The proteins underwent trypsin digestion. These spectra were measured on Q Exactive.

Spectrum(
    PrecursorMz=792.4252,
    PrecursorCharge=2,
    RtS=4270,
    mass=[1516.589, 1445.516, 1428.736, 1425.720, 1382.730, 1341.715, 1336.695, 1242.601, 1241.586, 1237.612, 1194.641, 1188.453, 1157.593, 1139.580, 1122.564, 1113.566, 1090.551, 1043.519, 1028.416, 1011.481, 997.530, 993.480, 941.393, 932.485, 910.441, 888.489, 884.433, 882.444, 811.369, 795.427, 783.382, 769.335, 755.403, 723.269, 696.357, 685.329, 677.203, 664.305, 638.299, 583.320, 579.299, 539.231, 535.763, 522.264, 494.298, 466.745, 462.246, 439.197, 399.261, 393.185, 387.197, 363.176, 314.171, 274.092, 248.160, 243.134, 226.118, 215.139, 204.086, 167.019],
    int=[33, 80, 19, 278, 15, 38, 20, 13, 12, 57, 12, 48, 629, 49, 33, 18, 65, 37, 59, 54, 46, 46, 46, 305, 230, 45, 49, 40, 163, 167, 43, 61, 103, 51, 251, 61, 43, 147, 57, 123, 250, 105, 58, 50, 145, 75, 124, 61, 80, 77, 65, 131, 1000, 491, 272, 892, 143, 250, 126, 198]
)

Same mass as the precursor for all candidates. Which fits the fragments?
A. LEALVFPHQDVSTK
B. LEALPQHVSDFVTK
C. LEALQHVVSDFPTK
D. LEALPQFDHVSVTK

B, which is LEALPQHVSDFVTK.

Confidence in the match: near certain
Explained peaks:
| m/z | ion |
|---|---|
| 248.160 | y2 |
| 494.298 | y4 |
| 696.357 | y6 |
| 795.427 | y7 |
| 932.485 | y8 |
| 466.745 | y8(2+) |
| 1157.593 | y10 |
| 579.299 | y10(2+) |
| 1341.715 | y12 |
| 243.134 | b2 |
| 314.171 | b3 |
| 888.489 | b8 |
| 1090.551 | b10 |
| 1237.612 | b11 |
| 1336.695 | b12 |
| 1043.519 | y9-NH3 |
| 522.264 | y9-NH3(2+) |
| 1139.580 | y10-H2O |
| 215.139 | a2 |
| 226.118 | int(PQ) |
| 363.176 | int(PQH) |
| 439.197 | int(HVSD) |
| 462.246 | int(PQHV) |
| 664.305 | int(PQHVSD) |